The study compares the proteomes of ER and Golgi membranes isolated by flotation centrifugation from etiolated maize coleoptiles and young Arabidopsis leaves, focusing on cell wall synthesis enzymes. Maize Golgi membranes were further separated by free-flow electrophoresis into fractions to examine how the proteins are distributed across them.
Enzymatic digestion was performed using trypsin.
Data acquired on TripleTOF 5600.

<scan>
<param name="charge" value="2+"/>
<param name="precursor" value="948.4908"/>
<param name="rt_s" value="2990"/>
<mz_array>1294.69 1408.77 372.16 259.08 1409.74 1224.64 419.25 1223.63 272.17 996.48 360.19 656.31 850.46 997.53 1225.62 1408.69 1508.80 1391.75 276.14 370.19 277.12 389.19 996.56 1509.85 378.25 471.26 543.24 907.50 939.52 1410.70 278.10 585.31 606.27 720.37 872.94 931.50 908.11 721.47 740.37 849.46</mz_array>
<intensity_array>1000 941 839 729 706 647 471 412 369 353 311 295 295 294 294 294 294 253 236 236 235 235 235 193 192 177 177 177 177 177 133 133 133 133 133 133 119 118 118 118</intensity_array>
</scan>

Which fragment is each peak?
259.08	b2-17
272.17	y2
277.12	FE internal
372.16	b3-17
389.19	b3
419.25	y3
656.31	b6-17
849.46	y7
939.52	prec-18^2+
996.56	y8
1223.63	y11
1294.69	y12
1391.75	y13-17
1408.69	y13

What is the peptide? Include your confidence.
QM(ox)LVNAGGIFETTVFPR, confident

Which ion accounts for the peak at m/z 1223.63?
For m/z 1223.63, the assignment is y11: the last 11 residues (GGIFETTVFPR), charge 1+.

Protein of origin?
Lipoxygenase (ZEAMMB73_Zm00001d042541, A0A1D6N531, Zea mays), residues 584 to 600 (shared; other genes: 4).

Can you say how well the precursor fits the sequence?
By calculation the m/z is 948.4878, which means an error of +3.1 ppm.

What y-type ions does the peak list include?
y2, y3, y7, y8, y11, y12 and y13.